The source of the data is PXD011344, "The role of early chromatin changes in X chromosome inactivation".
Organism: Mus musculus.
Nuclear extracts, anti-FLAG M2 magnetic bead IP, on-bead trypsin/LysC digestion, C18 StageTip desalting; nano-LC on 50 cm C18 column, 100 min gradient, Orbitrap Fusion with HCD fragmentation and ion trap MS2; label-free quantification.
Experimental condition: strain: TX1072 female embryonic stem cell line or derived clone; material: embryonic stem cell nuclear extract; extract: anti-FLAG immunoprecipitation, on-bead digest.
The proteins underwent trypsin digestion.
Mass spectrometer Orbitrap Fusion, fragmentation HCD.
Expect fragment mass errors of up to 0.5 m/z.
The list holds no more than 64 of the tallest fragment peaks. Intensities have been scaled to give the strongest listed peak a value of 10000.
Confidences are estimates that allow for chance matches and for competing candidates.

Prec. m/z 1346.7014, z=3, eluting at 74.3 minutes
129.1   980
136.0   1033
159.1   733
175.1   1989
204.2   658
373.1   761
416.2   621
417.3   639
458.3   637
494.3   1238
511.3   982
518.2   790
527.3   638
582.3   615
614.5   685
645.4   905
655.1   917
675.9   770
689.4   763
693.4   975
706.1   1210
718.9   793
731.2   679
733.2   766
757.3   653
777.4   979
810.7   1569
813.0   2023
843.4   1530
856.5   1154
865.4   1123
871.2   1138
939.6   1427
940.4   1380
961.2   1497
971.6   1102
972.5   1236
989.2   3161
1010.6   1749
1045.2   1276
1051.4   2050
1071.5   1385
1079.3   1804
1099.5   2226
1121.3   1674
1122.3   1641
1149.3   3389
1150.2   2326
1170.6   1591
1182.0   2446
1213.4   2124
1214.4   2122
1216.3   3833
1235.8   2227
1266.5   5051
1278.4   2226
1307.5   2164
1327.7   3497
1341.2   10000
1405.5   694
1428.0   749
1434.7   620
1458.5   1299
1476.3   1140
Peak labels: 1266.5 is y33+++, 1149.3 is b19++, 989.2 is y18++, 1182.0 is y21++ or y31+++, 1099.5 is b18++, 1213.4 is b20++, 175.1 is y1, 1170.6 is y11, 1071.5 is y10, 1458.5 is y26++, 494.3 is b4, 972.5 is y26+++, 856.5 is y8, 871.2 is y16++, 865.4 is b7, 1434.7 is b12
Proposed peptide: KLHDEEIQELQAQIQEQHVQIDVDVSKPDLTAALR via the M+1 peak [unlikely, 35%] / KLHDEEIQELQAQIQEQHVQ(deam)IDVDVSKPDLTAALR [unlikely, 25%] / KLHDEEIQELQAQIQEQ(deam)HVQIDVDVSKPDLTAALR [unlikely, 10%] / KLHDEEIQELQAQIQ(deam)EQHVQIDVDVSKPDLTAALR [unlikely, 5%]